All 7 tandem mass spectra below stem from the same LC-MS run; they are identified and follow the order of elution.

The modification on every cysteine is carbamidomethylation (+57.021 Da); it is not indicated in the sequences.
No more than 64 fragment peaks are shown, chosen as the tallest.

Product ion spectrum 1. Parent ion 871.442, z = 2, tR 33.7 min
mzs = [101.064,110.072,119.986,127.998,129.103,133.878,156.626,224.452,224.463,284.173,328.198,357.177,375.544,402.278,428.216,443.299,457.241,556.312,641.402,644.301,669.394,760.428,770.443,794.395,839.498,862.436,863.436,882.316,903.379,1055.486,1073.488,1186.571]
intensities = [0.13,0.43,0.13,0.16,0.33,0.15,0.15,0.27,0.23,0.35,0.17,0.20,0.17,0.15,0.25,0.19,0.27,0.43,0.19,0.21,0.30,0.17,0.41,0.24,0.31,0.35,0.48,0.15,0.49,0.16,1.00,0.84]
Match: KAGAEVIGISGDDSASHK
How sure: 0.90
Bonds covered: 7 of 17
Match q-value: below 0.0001
Order not shown by the fragments: K1-A4, G8-I9, S10-D12, D13-S16, H17-K18
Peak assignments: 284.173 y2+, 644.301 y6+, 903.379 y9+, 1073.488 y11+, 1186.571 y12+, 328.198 b4+, 457.241 b5+, 556.312 b6+, 669.394 b7+, 839.498 b9+, 129.103 y1-H2O+, 1055.486 y11-H2O+, 641.402 a7+, 862.436 parent-H2O++, 357.177 internal GAEV, 110.072 imm H

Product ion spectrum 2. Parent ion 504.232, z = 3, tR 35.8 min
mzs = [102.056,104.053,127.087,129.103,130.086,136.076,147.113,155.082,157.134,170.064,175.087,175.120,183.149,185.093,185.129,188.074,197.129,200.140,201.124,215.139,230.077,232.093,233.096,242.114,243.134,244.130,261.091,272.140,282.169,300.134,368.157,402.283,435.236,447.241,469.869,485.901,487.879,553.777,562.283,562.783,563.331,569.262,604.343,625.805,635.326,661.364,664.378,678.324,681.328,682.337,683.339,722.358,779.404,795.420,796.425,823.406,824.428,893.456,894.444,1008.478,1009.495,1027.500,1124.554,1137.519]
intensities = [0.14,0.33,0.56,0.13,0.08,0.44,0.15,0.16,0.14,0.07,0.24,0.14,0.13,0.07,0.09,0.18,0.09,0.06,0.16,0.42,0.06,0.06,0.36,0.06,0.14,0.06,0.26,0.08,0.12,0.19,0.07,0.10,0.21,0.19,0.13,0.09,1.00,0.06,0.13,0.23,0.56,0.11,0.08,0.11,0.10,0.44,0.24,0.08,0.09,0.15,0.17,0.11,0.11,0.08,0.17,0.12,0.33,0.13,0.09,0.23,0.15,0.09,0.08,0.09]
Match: MELEDNDTPYRK
How sure: 0.99
Bonds covered: 8 of 11
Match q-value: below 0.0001
Order not shown by the fragments: M1-E2, P9-R11
Peak assignments: 147.113 y1+, 563.331 y4+, 282.169 y4++, 664.378 y5+, 779.404 y6+, 893.456 y7+, 1008.478 y8+, 1137.519 y9+, 569.262 y9++, 625.805 y10++, 261.091 b2+, 129.103 y1-H2O+, 130.086 y1-NH3+, 681.328 y11-H2O++, 233.096 a2+, 102.056 imm E, 104.053 imm M, 136.076 imm Y

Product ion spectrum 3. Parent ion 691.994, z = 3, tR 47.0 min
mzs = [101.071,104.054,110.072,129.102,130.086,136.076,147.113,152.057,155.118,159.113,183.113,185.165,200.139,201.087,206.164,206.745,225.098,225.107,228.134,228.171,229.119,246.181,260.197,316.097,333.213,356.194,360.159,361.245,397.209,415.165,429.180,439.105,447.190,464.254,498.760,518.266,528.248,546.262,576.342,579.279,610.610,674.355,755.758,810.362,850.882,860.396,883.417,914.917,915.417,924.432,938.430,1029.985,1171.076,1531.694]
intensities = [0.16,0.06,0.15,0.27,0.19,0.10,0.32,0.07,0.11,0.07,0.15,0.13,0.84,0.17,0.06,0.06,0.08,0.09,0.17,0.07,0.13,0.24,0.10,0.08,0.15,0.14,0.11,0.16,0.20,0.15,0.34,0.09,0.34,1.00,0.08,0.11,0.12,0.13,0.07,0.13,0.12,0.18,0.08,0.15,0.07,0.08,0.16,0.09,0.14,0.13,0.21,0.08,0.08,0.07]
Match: NIQVSHSVGNHM(ox)DYDTLK
How sure: 0.90
Bonds covered: 6 of 17
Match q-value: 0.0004
Order not shown by the fragments: N1-I2, S5-D15
Peak assignments: 147.113 y1+, 260.197 y2+, 361.245 y3+, 810.362 y14++, 228.134 b2+, 356.194 b3+, 129.102 y1-H2O+, 130.086 y1-NH3+, 850.882 y15-H2O++, 914.917 y16-H2O++, 915.417 y16-NH3++, 200.139 a2+, 101.071 imm Q, 104.054 imm M, 110.072 imm H, 136.076 imm Y

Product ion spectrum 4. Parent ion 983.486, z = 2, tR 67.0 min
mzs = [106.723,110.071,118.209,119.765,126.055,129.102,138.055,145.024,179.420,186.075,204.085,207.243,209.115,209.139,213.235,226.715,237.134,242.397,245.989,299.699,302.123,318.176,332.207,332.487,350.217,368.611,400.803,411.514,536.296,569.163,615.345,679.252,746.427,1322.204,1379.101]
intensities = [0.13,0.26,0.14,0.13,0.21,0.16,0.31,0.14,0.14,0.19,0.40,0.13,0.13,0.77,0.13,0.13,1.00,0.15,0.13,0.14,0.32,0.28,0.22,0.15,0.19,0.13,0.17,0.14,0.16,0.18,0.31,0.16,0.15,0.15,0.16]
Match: HVLWSNGPETETPTVGNK
How sure: 0.90
Bonds covered: 5 of 17
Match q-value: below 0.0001
Order not shown by the fragments: H1-V2, S5-T12, P13-V15, G16-K18
Peak assignments: 318.176 y3+, 615.345 y6+, 237.134 b2+, 350.217 b3+, 536.296 b4+, 129.102 y1-H2O+, 332.207 b3-H2O+, 209.139 a2+, 110.071 imm H

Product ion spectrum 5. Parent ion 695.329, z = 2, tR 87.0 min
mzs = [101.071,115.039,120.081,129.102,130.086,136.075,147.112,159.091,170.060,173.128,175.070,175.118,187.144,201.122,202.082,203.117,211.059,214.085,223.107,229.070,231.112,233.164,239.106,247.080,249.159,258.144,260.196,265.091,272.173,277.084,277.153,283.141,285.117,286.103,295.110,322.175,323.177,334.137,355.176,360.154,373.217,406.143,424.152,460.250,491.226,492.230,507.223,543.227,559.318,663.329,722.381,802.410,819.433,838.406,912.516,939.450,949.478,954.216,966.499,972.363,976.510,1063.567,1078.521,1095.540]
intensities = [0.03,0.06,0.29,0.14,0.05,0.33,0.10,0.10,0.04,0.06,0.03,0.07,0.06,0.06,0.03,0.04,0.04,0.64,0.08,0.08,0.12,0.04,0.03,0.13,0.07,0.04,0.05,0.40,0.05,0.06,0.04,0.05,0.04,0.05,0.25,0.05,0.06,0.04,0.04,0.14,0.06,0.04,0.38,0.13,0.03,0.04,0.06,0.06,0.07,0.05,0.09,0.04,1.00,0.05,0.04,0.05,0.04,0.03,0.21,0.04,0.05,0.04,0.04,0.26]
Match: FM(ox)EFPYVSPTR
How sure: 0.99
Bonds covered: 8 of 10
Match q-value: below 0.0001
Order not shown by the fragments: F1-M2, P9-T10
Peak assignments: 175.118 y1+, 373.217 y3+, 460.250 y4+, 559.318 y5+, 722.381 y6+, 819.433 y7+, 966.499 y8+, 1095.540 y9+, 295.110 b2+, 424.152 b3+, 802.410 y7-NH3+, 949.478 y8-NH3+, 1078.521 y9-NH3+, 231.112 b2-CH4SO+, 360.154 b3-CH4SO+, 406.143 b3-H2O+, 507.223 b4-CH4SO+, 663.329 parent-CH4SO++, 277.084 internal M(ox)E, 120.081 imm F, 136.075 imm Y

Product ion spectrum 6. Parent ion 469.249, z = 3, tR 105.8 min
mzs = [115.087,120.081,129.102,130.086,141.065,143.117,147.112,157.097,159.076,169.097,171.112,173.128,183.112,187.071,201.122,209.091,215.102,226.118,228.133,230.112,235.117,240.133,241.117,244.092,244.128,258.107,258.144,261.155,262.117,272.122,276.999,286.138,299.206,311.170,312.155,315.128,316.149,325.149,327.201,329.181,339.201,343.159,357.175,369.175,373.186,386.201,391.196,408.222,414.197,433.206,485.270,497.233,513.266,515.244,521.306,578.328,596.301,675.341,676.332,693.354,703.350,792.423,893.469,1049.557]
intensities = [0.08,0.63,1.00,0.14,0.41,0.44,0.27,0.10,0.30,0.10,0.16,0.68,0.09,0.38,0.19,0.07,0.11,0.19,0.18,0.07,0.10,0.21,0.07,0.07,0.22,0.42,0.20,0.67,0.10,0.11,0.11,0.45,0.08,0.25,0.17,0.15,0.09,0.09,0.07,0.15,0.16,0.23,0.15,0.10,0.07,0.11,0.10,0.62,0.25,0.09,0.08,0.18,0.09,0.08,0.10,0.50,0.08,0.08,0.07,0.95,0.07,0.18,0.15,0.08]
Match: ADAVGVTVDGLFNK
How sure: 0.99
Bonds covered: 12 of 13
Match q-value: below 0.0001
Order not shown by the fragments: A1-D2
Peak assignments: 147.112 y1+, 261.155 y2+, 408.222 y3+, 521.306 y4+, 578.328 y5+, 693.354 y6+, 792.423 y7+, 893.469 y8+, 1049.557 y10+, 187.071 b2+, 258.107 b3+, 357.175 b4+, 414.197 b5+, 513.266 b6+, 129.102 y1-H2O+, 130.086 y1-NH3+, 244.128 y2-NH3+, 391.196 y3-NH3+, 675.341 y6-H2O+, 676.332 y6-NH3+, 596.301 b7-H2O+, 159.076 a2+, 230.112 a3+, 329.181 a4+, 386.201 a5+, 485.270 a6+, 143.117 internal AV-CO, 157.097 internal VG, 171.112 internal AV, 173.128 internal VT-CO, 183.112 internal VT-H2O, 201.122 internal VT, 215.102 internal VD, 228.133 internal AVG, 240.133 internal GVT-H2O, 258.144 internal GVT, 262.117 internal FN, 272.122 internal VDG, 286.138 internal DAV, 316.149 internal TVD, 327.201 internal AVGV, 343.159 internal DAVG, 433.206 internal DGLF, 120.081 imm F

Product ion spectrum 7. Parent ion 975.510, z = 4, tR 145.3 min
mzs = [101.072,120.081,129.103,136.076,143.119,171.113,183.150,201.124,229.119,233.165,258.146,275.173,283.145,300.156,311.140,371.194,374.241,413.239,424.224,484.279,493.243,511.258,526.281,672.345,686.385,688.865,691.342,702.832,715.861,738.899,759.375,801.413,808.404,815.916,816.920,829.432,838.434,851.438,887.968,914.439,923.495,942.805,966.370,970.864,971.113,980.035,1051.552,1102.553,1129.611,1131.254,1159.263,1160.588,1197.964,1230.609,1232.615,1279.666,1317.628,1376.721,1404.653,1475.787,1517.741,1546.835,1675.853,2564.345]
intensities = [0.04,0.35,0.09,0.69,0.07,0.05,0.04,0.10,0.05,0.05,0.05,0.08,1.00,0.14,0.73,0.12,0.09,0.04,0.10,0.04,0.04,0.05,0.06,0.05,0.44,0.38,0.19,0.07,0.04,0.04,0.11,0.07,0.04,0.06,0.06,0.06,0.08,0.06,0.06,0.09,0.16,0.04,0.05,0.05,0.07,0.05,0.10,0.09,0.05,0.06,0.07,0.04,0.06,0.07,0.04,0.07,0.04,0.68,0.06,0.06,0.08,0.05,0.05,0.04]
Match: YFLSSGFAFLHANSVADIIAVEAVPLDHIDPSQVQK
How sure: 0.99
Bonds covered: 18 of 35
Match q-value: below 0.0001
From protein: ATP synthase subunit delta', mitochondrial (At5g47030, Q96252)
Order not shown by the fragments: Y1-F2, S5-V15, A16-D17, L26-D27, H28-I29, P31-Q33, Q35-K36
Peak assignments: 275.173 y2+, 374.241 y3+, 686.385 y6+, 801.413 y7+, 1051.552 y9+, 526.281 y9++, 1279.666 y11+, 1376.721 y12+, 688.865 y12++, 1475.787 y13+, 1546.835 y14+, 1675.853 y15+, 838.434 y15++, 887.968 y16++, 923.495 y17++, 980.035 y18++, 1129.611 y21++, 1159.263 y33+++, 311.140 b2+, 424.224 b3+, 511.258 b4+, 914.439 b17++, 129.103 y1-H2O+, 258.146 y2-NH3+, 829.432 y15-H2O++, 493.243 b4-H2O+, 283.145 a2+, 143.119 internal VA-CO, 171.113 internal VA, 201.124 internal LS, 229.119 internal DI, 300.156 internal ADI, 371.194 internal AVEA, 413.239 internal ADII, 691.342 internal PLDHID, 101.072 imm Q, 120.081 imm F, 136.076 imm Y

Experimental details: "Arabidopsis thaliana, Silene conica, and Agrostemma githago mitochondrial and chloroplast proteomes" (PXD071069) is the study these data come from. The study asks how loss of mitochondrial tRNA and ribosomal protein genes has reshaped the mitochondrial translation machinery, by comparing proteomes of purified mitochondria, purified chloroplasts and total leaf tissue across flowering plants with different mitochondrial gene content. Two biological replicates were taken per species and sample type. This subset holds the Arabidopsis thaliana purified chloroplast replicates. Recorded for this sample: organism: Arabidopsis thaliana; strain: Col-0; material: purified chloroplasts from rosette leaves; time: about 9 weeks after sowing; medium: potting mix, short day (10 h light); extract: PreOmics iST lysis, S-trap tryptic digest. Proteolytic enzyme: trypsin. The spectra come from Q Exactive HF, and fragmentation was by HCD.